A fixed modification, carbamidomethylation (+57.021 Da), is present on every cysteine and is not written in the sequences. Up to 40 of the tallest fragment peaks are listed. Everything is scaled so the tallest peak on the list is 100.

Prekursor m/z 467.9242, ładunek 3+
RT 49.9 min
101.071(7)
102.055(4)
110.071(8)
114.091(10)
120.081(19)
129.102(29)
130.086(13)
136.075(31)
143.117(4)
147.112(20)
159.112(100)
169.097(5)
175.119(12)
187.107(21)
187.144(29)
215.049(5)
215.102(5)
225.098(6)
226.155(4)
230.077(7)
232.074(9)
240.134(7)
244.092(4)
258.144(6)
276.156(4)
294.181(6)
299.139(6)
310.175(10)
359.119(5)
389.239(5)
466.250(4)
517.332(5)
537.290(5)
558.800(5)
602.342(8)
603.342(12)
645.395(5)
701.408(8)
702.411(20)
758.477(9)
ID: SVVDNELQKLEK (confidence 0.99)
Modified residues: none; Molecular formula: C60H104N16O22; Calculated mass: 1400.7511 Da; Error: -0.2 ppm; Share of listed intensity explained: 54%; Bonds covered: 8 of 11; Peptide ends: one end was not made by the enzyme; Order taken from the database: S1-V2, D4-E6
Peak annotations: [(159.11, "a2+"), (129.10, "y1-H2O+"), (187.11, "b2+"), (147.11, "y1+"), (130.09, "y1-NH3+"), (758.48, "y6+"), (101.07, "imm. Q"), (230.08, "int. DN"), (258.14, "y2-H2O+"), (389.24, "y3+"), (558.80, "y9++"), (517.33, "y4+"), (645.40, "y5+"), (215.10, "int. VD"), (169.10, "b2-H2O+"), (359.12, "int. DNE"), (244.09, "int. NE"), (102.06, "imm. E"), (276.16, "y2+")]

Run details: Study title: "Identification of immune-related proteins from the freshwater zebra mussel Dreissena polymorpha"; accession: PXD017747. The material is from Dreissena polymorpha. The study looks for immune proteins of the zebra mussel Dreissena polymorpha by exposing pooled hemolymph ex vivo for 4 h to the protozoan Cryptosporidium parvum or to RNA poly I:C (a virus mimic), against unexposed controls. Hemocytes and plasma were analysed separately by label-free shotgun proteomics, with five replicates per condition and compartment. Proteolytic enzyme: trypsin. Acquired on Q Exactive HF.